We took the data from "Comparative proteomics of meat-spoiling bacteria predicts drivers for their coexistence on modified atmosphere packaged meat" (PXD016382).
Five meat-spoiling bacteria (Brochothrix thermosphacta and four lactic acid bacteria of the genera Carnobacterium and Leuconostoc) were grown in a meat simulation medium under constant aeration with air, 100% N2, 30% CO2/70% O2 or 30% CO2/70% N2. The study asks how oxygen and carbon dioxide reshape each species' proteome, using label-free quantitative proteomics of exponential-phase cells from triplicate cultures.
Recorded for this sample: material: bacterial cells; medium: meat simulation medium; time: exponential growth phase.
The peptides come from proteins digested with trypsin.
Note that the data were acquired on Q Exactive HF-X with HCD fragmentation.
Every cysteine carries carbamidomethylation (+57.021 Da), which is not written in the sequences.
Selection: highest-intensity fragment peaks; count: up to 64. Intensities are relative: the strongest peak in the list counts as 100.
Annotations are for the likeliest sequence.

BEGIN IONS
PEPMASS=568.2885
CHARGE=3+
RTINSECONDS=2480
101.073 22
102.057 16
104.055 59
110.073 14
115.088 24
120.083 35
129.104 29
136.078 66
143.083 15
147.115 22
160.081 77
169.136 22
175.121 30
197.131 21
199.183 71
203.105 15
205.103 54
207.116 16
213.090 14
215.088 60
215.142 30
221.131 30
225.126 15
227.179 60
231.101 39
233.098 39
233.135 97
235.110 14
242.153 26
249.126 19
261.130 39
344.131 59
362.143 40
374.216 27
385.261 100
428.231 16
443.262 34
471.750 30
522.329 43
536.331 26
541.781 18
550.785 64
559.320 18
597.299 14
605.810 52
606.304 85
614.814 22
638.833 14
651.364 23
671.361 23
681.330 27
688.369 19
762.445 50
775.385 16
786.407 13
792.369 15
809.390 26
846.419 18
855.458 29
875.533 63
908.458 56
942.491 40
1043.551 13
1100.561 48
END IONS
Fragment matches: y1 175.121, y3 385.261, y5 651.364, y7 855.458, y7++ 428.231, y8 942.491, y8++ 471.750, y10 1100.561, y10++ 550.785, y11++ 614.814, y12++ 671.361, y14++ 786.407, b2 233.098, b3 362.143, y10-H2O++ 541.781, y11-H2O++ 605.810, y11-NH3++ 606.304, b2-H2O 215.088, b3-H2O 344.131, a2 205.103, internal TE-CO 203.105, internal TE-H2O 213.090, internal TE 231.101, internal LQ 242.153, immonium Q 101.073, immonium E 102.057, immonium M 104.055, immonium H 110.073, immonium F 120.083
Rank 1: MTELQGTSGFEHPIR - 99%
Modifications: none | Formula: C73H115N21O24S | Share of listed intensity explained: 49% | Backbone bonds with an ion: 10 of 14 | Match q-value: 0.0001 | Protein match: Glutamyl aminopeptidase (pepA, A0AAW9KAD4) | Taxon: Carnobacterium maltaromaticum | Neutral mass: 1701.844 Da | Residues whose order the peaks leave open: G6-T7, G9-F10, E11-H12, P13-I14